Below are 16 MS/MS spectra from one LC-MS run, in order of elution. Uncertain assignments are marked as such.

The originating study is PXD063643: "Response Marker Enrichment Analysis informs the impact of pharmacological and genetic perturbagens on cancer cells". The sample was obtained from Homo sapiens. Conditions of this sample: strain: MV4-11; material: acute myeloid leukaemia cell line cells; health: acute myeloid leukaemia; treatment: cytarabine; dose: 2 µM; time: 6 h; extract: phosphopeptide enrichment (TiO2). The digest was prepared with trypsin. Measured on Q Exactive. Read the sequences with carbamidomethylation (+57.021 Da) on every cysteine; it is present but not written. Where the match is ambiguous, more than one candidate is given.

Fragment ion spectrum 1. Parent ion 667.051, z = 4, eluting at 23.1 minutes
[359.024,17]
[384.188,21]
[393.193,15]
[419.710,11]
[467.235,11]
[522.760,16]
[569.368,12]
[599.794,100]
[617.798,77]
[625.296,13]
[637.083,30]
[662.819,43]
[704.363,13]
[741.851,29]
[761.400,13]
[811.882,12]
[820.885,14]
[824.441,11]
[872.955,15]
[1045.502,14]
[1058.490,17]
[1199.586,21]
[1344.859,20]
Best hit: (ac)-AASAAAASAAAASAASGS(ph)PGPGEGSAGGEKR
Confidence in the match: low
Identified fragments:
599.794,y_13^2+
662.819,y_15-H3PO4^2+
741.851,y_17-H3PO4^2+
522.760,y_11^2+
820.885,y_19-H3PO4^2+
761.400,y_8
704.363,y_7
625.296,b_8-H2O

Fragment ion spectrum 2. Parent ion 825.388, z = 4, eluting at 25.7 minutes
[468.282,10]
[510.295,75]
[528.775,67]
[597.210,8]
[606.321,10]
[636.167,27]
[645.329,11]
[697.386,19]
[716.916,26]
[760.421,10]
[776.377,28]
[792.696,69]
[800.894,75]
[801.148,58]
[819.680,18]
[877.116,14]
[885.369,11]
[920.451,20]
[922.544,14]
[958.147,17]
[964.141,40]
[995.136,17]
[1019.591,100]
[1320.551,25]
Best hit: S(ph)LENETLNKEEDCHSPTSKPPKPDQPLK
Confidence in the match: very low
Close rivals: SLENETLNKEEDCHS(ph)PTSKPPKPDQPLK, very low; SLENET(ph)LNKEEDCHSPTSKPPKPDQPLK, very low
The peaks do not settle the modification site.
Identified fragments under the best match:
1019.591,y_9
800.894,precursor-H3PO4^4+
510.295,y_9^2+
801.148,precursor-H3PO4^4+ M+1
716.916,y_13^2+
697.386,y_6
922.544,y_8
606.321,y_16^3+
468.282,y_4-NH3
760.421,y_14^2+

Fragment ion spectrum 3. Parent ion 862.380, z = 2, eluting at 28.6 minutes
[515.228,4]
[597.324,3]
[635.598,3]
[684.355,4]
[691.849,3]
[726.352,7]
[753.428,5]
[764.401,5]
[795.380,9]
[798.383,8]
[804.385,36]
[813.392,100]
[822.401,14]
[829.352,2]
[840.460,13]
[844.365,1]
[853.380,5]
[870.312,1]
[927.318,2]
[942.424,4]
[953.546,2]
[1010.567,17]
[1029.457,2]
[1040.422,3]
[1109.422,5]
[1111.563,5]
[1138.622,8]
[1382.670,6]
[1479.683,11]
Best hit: no confident match

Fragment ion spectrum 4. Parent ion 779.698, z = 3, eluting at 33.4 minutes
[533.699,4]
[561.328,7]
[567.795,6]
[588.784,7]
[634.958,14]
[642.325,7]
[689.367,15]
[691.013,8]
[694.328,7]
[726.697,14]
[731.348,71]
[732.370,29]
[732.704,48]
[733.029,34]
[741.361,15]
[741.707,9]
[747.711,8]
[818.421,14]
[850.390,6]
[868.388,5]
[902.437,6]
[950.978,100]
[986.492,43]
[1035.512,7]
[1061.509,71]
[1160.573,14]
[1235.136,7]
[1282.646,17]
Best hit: ST(ph)PAPKEEEKVNEEQWSLR
Confidence in the match: low
Close rivals: S(ph)TPAPKEEEKVNEEQWSLR, low
The peaks do not settle the modification site.
Organism: Homo sapiens
Identified fragments under the best match:
950.978,y_15^2+
1061.509,y_8
986.492,y_16^2+
689.367,y_5
1160.573,y_9
818.421,y_6
902.437,y_14^2+

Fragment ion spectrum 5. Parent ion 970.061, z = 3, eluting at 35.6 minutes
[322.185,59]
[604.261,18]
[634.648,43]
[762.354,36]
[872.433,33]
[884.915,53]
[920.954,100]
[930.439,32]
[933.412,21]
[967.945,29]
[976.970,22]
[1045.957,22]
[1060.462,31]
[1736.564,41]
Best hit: VDSSTNSS(ph)PSPQQSESLS(ph)PAHTSDFR
Confidence in the match: low
Close rivals: VDSSTNSS(ph)PSPQQSES(ph)LSPAHTSDFR, very low; VDSSTNSSPS(ph)PQQSESLS(ph)PAHTSDFR, very low; VDSSTNSS(ph)PSPQQS(ph)ESLSPAHTSDFR, very low
The peaks do not settle the modification site.
Identified fragments under the best match:
322.185,y_2
884.915,y_16-H3PO4^2+
762.354,y_6
930.439,y_8
1060.462,y_19-H3PO4^2+
976.970,y_18-H3PO4^2+
604.261,b_6

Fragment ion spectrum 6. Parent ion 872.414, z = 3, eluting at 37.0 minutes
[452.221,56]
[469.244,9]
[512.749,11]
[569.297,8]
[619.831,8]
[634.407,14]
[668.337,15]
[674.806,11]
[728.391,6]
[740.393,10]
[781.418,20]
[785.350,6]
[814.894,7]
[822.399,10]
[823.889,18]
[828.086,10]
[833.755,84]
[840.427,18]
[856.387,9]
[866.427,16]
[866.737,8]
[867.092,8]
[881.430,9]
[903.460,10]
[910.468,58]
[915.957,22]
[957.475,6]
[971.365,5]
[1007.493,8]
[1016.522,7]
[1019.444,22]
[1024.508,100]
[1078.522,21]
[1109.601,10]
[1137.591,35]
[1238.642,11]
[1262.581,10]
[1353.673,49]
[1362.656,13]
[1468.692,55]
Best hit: RPEPSTLENITDDKYATVSS(ph)PSK
Confidence in the match: low
Close rivals: RPEPSTLENITDDKYATVS(ph)SPSK, very low; RPEPSTLENITDDKYAT(ph)VSSPSK, very low; RPEPSTLENITDDKYATVSSPS(ph)K, very low
The peaks do not settle the modification site.
Organism: Homo sapiens
Identified fragments under the best match:
1024.508,b_9
910.468,b_8
1468.692,b_13
1353.673,b_12
1137.591,b_10
915.957,b_16^2+
1019.444,y_9
781.418,b_7
668.337,b_6
1238.642,b_11
512.749,b_9^2+
1262.581,y_11
1109.601,a_10
856.387,y_8
866.737,precursor-NH3^3+
1007.493,b_9-NH3
569.297,b_10^2+
619.831,b_11^2+
957.475,b_17-H2O^2+
785.350,y_7

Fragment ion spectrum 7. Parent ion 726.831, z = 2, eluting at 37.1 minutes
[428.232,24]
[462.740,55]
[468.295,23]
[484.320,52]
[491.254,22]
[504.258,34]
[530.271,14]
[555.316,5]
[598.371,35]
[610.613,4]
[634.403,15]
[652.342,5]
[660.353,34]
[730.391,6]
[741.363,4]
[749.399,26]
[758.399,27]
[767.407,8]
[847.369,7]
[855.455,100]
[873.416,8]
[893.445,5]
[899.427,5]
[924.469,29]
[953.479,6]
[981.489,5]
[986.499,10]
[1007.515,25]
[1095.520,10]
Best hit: ELSTS(ph)PCNPIVR
Confidence in the match: high
Bond coverage: 4 of 11; Organism: Homo sapiens
Identified fragments:
855.455,y_7
462.740,y_8-H3PO4^2+
484.320,y_4
598.371,y_5
924.469,y_8-H3PO4
758.399,y_6
428.232,y_7^2+
741.363,y_6-NH3

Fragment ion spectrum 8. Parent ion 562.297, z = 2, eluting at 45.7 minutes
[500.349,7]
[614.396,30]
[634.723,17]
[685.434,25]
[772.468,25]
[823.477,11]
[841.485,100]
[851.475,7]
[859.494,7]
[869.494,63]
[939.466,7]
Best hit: AIS(ph)SANLLVR
Confidence in the match: high
Bond coverage: 5 of 9; Organism: Homo sapiens
Identified fragments:
841.485,y_8-H3PO4
614.396,y_5
772.468,y_7
685.434,y_6
500.349,y_4
939.466,y_8

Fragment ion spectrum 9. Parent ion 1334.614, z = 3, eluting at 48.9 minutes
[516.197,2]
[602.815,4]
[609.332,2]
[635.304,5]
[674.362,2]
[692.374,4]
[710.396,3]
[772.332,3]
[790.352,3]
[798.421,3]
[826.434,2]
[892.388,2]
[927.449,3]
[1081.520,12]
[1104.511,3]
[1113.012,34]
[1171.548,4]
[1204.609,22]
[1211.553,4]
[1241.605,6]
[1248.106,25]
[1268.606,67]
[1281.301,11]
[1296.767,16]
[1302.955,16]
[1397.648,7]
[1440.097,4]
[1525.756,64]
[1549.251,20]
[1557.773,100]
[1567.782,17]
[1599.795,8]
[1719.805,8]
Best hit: NS(ph)PVTKT(ph)PPRDLPTIPGVTSPSSDEPPM(ox)EASQSHLR
Confidence in the match: moderate
Close rivals: NS(ph)PVT(ph)KTPPRDLPTIPGVTSPSSDEPPM(ox)EASQSHLR, very low; NSPVT(ph)KT(ph)PPRDLPTIPGVTSPSSDEPPM(ox)EASQSHLR, very low
The peaks do not settle the modification site.
Organism: Homo sapiens
Identified fragments under the best match:
1557.773,y_29^2+
1268.606,y_11
1525.756,y_29-CH4SO^2+
1113.012,y_21^2+
1204.609,y_11-CH4SO
1549.251,y_29-NH3^2+
1397.648,y_12
1211.553,y_23-NH3^2+
1171.548,y_10
1104.511,y_21-NH3^2+
798.421,y_7
790.352,b_7-H3PO4
927.449,y_8
516.197,int(PSSDE)
892.388,y_16^2+
609.332,b_6-H3PO4

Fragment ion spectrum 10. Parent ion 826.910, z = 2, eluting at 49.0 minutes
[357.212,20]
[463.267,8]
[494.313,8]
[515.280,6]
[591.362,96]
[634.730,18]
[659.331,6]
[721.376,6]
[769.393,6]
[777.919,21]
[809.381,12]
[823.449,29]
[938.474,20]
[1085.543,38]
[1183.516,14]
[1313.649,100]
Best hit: LKDLFDYS(ph)PPLHK
Confidence in the match: very high
Bond coverage: 4 of 12; Organism: Homo sapiens
Identified fragments:
1313.649,y_11-H3PO4
591.362,y_5
1085.543,y_9-H3PO4
823.449,y_7-H3PO4
777.919,precursor-H3PO4^2+
357.212,b_3
938.474,y_8-H3PO4
1183.516,y_9
494.313,y_4
721.376,y_12-H3PO4^2+

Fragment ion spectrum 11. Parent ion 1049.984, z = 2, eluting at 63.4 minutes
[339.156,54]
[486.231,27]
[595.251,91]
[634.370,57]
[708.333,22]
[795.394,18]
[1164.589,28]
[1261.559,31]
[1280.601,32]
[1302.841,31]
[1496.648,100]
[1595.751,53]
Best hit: ELNFVTDSVEQELPSS(ph)PK
Confidence in the match: moderate
Close rivals: ELNFVTDSVEQELPS(ph)SPK, very low
The peaks do not settle the modification site.
Organism: Homo sapiens
Identified fragments under the best match:
1496.648,y_13
595.251,y_5
1595.751,y_14
1280.601,y_11
486.231,b_4-H2O
708.333,y_6

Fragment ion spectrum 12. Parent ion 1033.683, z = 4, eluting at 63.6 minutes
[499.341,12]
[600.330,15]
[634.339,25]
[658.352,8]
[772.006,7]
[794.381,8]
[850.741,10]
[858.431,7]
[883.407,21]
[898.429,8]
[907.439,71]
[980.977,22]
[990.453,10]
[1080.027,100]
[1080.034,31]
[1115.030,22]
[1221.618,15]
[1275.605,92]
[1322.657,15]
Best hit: IFDEVM(ox)GCFSDS(ph)PPQS(ph)PTFPEAGHTSLYDEDKVPR
Confidence in the match: low
Close rivals: IFDEVM(ox)GCFS(ph)DSPPQS(ph)PTFPEAGHTSLYDEDKVPR, very low; IFDEVM(ox)GCFS(ph)DS(ph)PPQSPTFPEAGHTSLYDEDKVPR, very low
The peaks do not settle the modification site.
Organism: Homo sapiens
Identified fragments under the best match:
1080.027,y_19^2+
1275.605,y_23-H3PO4^2+
907.439,y_16^2+
980.977,y_17^2+
883.407,y_23^3+
1221.618,y_10
1322.657,y_11
499.341,y_4
898.429,y_16-H2O^2+
794.381,y_14^2+
858.431,y_7

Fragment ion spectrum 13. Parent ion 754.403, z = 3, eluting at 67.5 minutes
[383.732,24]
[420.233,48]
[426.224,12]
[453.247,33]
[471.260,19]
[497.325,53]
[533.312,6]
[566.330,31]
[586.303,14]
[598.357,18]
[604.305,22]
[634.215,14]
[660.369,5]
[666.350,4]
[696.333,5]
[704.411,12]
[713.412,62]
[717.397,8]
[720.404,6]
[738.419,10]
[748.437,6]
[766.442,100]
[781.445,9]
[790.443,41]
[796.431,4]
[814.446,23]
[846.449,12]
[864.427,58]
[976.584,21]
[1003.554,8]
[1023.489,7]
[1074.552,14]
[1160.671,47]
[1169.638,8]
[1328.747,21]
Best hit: AGGTALLPGPPAPSPLPAT(ph)PLSAK
Confidence in the match: moderate
Close rivals: AGGTALLPGPPAPSPLPATPLS(ph)AK, very low
The peaks do not settle the modification site.
Organism: Homo sapiens
Identified fragments under the best match:
766.442,y_8-H3PO4
713.412,y_15-H3PO4^2+
864.427,y_8
1160.671,y_12-H3PO4
790.443,y_17-H3PO4^2+
453.247,b_6-H2O
566.330,b_7-H2O
383.732,y_8-H3PO4^2+
976.584,y_10-H3PO4
1328.747,y_14-H3PO4
471.260,b_6
598.357,y_6-H3PO4
1074.552,y_10
738.419,b_9
1003.554,b_12
1169.638,b_14-H2O
720.404,b_9-H2O
696.333,y_6

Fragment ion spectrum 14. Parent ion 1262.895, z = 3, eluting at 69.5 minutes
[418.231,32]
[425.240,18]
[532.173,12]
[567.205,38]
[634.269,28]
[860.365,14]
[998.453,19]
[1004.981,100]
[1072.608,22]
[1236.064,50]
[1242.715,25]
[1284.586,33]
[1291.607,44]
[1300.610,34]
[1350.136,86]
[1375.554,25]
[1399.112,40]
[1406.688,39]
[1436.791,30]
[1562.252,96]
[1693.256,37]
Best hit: SYNDSPDVIVEAQFDGS(ph)DSEDGHGITQNVLVDGVK
Confidence in the match: very low
Close rivals: SYNDSPDVIVEAQFDGSDS(ph)EDGHGITQNVLVDGVK, very low
The peaks do not settle the modification site.
Identified fragments under the best match:
1004.981,y_20-H3PO4^2+
567.205,b_5
1284.586,y_24^2+
418.231,y_4
1436.791,y_14
1242.715,y_12
1072.608,y_10
425.240,int(PDVI)

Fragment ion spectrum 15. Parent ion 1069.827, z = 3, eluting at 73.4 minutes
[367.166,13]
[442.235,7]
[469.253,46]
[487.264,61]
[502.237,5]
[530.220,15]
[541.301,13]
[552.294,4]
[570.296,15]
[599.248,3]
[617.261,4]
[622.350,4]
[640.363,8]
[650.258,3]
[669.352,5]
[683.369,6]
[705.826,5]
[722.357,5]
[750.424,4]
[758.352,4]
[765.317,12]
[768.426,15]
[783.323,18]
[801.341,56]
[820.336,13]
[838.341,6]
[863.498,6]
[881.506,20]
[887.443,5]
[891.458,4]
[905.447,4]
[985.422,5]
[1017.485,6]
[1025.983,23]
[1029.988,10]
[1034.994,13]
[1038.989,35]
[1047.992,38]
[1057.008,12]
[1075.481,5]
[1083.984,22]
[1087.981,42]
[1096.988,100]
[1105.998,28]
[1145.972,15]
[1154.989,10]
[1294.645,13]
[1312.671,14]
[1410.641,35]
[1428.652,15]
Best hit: VVLGDGVQLPPGDYSTTPGGT(ph)LFSTT(ph)PGGTR
Confidence in the match: low
Close rivals: VVLGDGVQLPPGDYSTT(ph)PGGTLFSTT(ph)PGGTR, very low; VVLGDGVQLPPGDYSTTPGGTLFS(ph)TT(ph)PGGTR, very low
The peaks do not settle the modification site.
Identified fragments under the best match:
487.264,y_5
469.253,y_5-H2O
1410.641,y_14-H3PO4
881.506,b_9
570.296,y_6-H3PO4
768.426,b_8
541.301,b_6
1154.989,y_22-H2O^2+
640.363,b_7
838.341,y_8-H2O
863.498,b_9-H2O
705.826,y_14-H3PO4^2+
985.422,y_9-H2O
750.424,b_8-H2O
617.261,int(PPGDYS)
905.447,y_9-H3PO4
622.350,b_7-H2O
650.258,y_6-H2O

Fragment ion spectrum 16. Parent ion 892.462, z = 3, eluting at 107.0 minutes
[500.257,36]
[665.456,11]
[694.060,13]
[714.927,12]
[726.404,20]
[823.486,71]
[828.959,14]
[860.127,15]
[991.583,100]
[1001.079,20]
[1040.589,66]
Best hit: AFLS(ph)PPTLLEGPLRLS(ph)PLLPGGGGR
Confidence in the match: low
Identified fragments:
991.583,y_20-H3PO4^2+
823.486,y_9
1040.589,y_20^2+
500.257,y_6
726.404,y_14-H2O^2+
714.927,y_15-H3PO4^2+